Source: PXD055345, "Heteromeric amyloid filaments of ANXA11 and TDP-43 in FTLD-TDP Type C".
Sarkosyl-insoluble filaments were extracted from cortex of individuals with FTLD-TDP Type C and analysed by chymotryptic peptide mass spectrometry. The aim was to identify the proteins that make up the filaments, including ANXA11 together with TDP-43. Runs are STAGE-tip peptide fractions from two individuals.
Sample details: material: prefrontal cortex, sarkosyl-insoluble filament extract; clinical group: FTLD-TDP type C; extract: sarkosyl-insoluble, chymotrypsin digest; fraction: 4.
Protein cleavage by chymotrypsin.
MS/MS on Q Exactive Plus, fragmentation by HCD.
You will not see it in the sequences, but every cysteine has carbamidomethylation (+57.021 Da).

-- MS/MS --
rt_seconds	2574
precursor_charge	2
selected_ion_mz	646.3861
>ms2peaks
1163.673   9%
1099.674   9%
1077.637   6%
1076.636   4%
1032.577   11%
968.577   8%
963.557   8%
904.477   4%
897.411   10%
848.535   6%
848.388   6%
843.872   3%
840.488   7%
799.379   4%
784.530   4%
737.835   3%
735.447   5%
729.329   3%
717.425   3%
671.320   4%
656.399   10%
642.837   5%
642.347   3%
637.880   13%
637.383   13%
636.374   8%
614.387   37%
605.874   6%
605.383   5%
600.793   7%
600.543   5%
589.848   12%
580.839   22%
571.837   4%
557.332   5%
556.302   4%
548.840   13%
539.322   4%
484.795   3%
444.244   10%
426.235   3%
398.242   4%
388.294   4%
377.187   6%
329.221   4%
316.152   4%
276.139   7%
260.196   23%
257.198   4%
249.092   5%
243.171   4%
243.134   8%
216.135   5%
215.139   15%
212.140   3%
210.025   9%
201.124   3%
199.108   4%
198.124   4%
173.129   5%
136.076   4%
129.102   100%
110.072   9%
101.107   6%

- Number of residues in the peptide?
  Residues: 11.

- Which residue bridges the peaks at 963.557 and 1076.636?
  The difference is 113.079, which corresponds to leucine or isoleucine (L/I), residue mass 113.084.

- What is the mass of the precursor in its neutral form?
  Taking the proton mass 1.00728 off the m/z and then multiplying by 2 gives 1290.758 Da.

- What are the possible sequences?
  1) KSLDLVTM[Oxidation]KKL - 99%

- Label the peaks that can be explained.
  260.196 y2 | 388.294 y3 | 636.374 y5 | 735.447 y6 | 848.535 y7 | 963.557 y8 | 1076.636 y9 | 1163.673 y10 | 216.135 b2 | 329.221 b3 | 444.244 b4 | 557.332 b5 | 656.399 b6 | 904.477 b8 | 1032.577 b9 | 580.839 b10^2 | 243.171 y2-NH3 | 717.425 y6-H2O | 784.530 y7-CH4SO | 1099.674 y10-CH4SO | 198.124 b2-H2O | 199.108 b2-NH3 | 426.235 b4-H2O | 539.322 b5-H2O | 840.488 b8-CH4SO | 968.577 b9-CH4SO | 571.837 b10-H2O^2 | 101.107 a1 | 614.387 prec-CH4SO^2 | 637.383 prec-H2O^2 | 637.880 prec-NH3^2 | 316.152 int(SLD) | 377.187 int(TM[Oxidation]K)

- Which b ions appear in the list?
  b2, b3, b4, b5, b6, b8, b9 and b10.